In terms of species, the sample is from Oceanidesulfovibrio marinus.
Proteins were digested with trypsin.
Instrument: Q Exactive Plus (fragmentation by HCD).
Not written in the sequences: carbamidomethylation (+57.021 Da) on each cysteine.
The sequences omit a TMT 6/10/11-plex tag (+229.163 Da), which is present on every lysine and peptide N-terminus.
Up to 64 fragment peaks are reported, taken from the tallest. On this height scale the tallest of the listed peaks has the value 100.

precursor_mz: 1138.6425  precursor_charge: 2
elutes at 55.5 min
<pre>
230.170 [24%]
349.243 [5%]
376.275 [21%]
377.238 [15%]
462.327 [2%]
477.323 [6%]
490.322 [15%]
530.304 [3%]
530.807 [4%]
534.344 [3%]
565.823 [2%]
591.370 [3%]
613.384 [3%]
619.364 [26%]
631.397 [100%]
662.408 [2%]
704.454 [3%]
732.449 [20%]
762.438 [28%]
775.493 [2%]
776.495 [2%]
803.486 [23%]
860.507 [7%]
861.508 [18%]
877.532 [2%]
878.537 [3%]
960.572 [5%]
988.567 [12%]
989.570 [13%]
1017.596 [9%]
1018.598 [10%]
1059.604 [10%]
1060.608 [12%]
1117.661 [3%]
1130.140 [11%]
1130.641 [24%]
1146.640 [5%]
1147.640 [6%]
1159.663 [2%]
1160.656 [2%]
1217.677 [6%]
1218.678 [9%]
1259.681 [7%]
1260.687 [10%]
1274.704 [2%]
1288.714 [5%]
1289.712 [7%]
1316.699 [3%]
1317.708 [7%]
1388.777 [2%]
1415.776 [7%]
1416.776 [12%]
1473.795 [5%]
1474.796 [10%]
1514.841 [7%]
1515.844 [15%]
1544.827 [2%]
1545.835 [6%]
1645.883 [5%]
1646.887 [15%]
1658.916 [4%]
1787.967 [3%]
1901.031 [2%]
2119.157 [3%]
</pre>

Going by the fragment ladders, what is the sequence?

The neutral mass calculated from the precursor m/z 1138.6425 and charge 2+ is 2275.270 Da.

y fragments, read from the C-terminus, starting with one water and one proton (19.018):
y1 376.275: +357.257 = K(+229.16)
y2 477.323: +101.048 = T
y3 534.344: +57.021 = G
y4 631.397: +97.053 = P
y5 762.438: +131.041 = M
y6 861.508: +99.070 = V
y7 960.572: +99.064 = V
y8 1017.596: +57.024 = G
y9 1146.640: +129.044 = E
y10 1217.677: +71.037 = A
y11 1288.714: +71.037 = A
y12 1416.776: +128.062 = Q
y13 1473.795: +57.019 = G
y14 1544.827: +71.032 = A
Step from the last y ion to MH+: 731.45 = a gap, not read here

b ladder from the N-terminus, baseline proton = 1.007:
b1 377.238: +376.231 = F with the terminal +229.16
b2 490.322: +113.084 = L/I
b3 619.364: +129.042 = E
b4 732.449: +113.085 = L/I
b5 803.486: +71.037 = A
b6 860.507: +57.021 = G
b7 988.567: +128.060 = Q
b8 1059.604: +71.037 = A
b9 1130.641: +71.037 = A
b10 1259.681: +129.040 = E
b11 1316.699: +57.018 = G
b12 1415.776: +99.077 = V
b13 1514.841: +99.065 = V
b14 1645.883: +131.042 = M

Match = FLELAGQAAEGVVMPGTK, mass (calc.) = 2275.265 Da. The masses do not tell L from I, so that choice is not read from the ladders.

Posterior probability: 99%
Assigned peaks:
ion	m/z
tag ion	230.170
a1	349.243
y1	376.275
b1	377.238
a2	462.327
y2	477.323
b2	490.322
y3	534.344
a3	591.370
y4-H2O	613.384
b3	619.364
y4	631.397
a4	704.454
b4	732.449
y5	762.438
a5	775.493
b5	803.486
b6	860.507
y6	861.508
y7	960.572
b7	988.567
b7 isotope	989.570
y8	1017.596
y8 isotope	1018.598
b8	1059.604
b8 isotope	1060.608
b9	1130.641
y9	1146.640
y9 isotope	1147.640
y10	1217.677
y10 isotope	1218.678
b10	1259.681
b10 isotope	1260.687
y11	1288.714
y11 isotope	1289.712
b11	1316.699
b12	1415.776
y12	1416.776
y13	1473.795
b13	1514.841
y14	1544.827
b14	1645.883